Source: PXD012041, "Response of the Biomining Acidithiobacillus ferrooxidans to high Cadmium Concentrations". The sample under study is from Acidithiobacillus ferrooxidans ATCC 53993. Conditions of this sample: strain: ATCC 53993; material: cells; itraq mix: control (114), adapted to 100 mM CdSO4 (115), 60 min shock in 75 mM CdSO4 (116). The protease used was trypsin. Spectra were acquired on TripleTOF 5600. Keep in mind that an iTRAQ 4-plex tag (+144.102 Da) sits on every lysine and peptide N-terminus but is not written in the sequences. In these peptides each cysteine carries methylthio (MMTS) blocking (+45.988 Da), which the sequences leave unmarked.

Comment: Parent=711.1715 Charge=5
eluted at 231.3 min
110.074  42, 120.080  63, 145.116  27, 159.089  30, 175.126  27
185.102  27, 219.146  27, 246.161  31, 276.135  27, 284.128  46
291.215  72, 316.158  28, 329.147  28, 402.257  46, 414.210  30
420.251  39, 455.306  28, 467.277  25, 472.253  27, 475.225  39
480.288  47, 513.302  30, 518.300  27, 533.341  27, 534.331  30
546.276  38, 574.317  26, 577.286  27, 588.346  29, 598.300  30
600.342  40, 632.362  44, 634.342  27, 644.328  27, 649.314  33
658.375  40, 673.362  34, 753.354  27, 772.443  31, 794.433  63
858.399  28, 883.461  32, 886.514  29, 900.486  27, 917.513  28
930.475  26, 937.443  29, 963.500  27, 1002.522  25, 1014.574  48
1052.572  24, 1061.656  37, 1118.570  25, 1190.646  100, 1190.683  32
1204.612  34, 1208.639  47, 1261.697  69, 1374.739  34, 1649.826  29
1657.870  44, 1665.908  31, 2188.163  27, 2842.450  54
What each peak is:
658.375 y6
1014.574 y9 +ENI
1208.639 y11 +GH
632.362 y17^3
480.288 b7^2
1261.697 b10 +MNG
1374.739 b11 +L
1657.870 b14 +PDA
1190.646 y11-H2O
120.080 immonium F
Suggested sequence: SLGGIKDMNGLPDAIFVIDVGHENIAVLEAR
Confidence: 0.60